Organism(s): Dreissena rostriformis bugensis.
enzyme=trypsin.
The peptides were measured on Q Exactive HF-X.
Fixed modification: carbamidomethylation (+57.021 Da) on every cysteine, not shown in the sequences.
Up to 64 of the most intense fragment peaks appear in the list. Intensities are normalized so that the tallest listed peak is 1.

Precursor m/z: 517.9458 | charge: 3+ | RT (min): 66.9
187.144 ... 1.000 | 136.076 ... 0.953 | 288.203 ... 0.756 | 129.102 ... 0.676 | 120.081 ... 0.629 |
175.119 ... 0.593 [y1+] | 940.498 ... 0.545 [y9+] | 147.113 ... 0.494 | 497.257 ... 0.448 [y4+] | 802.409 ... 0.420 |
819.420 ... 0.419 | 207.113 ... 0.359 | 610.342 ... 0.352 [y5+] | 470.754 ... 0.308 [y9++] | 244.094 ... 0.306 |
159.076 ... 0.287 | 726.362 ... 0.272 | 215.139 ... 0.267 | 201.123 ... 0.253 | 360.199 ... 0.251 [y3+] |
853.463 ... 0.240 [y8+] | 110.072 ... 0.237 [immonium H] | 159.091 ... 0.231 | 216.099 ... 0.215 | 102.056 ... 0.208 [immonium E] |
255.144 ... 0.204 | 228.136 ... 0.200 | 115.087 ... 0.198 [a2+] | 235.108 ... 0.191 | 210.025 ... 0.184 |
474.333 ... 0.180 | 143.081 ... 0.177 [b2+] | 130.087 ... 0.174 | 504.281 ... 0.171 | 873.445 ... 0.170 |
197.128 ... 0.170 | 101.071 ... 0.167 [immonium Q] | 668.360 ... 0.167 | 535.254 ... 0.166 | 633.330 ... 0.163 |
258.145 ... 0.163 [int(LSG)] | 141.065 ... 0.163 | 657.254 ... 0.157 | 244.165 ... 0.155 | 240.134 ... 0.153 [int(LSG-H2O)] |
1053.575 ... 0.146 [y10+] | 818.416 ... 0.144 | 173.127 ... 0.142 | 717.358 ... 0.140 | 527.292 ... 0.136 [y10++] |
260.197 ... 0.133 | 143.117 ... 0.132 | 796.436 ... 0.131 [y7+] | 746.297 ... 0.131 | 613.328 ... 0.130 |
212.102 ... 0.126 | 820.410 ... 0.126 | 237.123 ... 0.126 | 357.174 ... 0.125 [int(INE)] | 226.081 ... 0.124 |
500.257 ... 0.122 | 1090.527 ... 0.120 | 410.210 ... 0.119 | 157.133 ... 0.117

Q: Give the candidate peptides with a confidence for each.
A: AAINELSGSVIHGQR
Confidence in the match: confident
Also possible: -

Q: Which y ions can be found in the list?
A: y1, y3, y4, y5, y7, y8, y9 and y10.